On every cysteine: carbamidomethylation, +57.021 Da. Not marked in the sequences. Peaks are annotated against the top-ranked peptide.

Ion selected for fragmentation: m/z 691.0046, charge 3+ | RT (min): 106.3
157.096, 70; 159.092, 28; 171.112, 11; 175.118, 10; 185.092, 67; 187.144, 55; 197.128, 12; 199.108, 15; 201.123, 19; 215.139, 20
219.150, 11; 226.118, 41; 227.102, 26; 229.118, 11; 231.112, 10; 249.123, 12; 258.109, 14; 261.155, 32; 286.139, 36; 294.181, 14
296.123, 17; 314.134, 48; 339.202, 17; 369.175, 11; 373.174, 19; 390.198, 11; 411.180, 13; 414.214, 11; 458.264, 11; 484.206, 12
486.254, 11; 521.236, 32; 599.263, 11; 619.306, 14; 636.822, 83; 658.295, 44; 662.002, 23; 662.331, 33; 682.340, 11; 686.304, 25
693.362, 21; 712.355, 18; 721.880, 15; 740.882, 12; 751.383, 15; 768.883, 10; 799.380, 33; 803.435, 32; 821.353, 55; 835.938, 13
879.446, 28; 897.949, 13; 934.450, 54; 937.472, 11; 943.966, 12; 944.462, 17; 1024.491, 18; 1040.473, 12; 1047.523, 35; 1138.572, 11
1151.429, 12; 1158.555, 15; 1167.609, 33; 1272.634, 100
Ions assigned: y2 = 261.155 | y3 = 390.198 | y4 = 521.236 | y5 = 658.295 | y6 = 821.353 | y6++ = 411.180 | y7 = 934.450 | y8 = 1047.523 | y10 = 1272.634 | y10++ = 636.822 | y11++ = 693.362 | y14++ = 835.938 | y15++ = 879.446 | y16++ = 943.966 | b2 = 185.092 | b3 = 314.134 | b7 = 686.304 | b8 = 799.380 | b10 = 1024.491 | y3-NH3 = 373.174 | y9-NH3 = 1158.555 | b3-H2O = 296.123 | a2 = 157.096 | a3 = 286.139 | internal-GL = 171.112 | internal-PE-CO = 199.108 | internal-LD-CO = 201.123 | internal-PQ = 226.118 | internal-PE = 227.102 | internal-LD = 229.118 | internal-LPQ = 339.202 | internal-LYH = 414.214 | internal-PESGLD = 599.263 | y16++ M+1 = 944.462
Proposed peptides:
  SPESGLDLPQLLYHMENK (99%)
Modifications: none
Molecular formula: C91H143N23O30S
Mass error: -8.3 ppm
Explained intensity: 68%
Bond coverage: 12 of 17
Precursor neutral mass: 2069.992 Da
Order taken from the database: S1-P2, G5-D7, P9-Q10, N17-K18

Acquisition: The sample under study is from Cricetulus griseus. Recorded for this sample: strain: CHO-K1 (monoclonal antibody producing); material: cells; medium: SFM-II; treatment: temperature shift to 31 °C. Enzyme used for proteolysis: trypsin. The spectra come from Orbitrap Eclipse, and fragmentation was by HCD.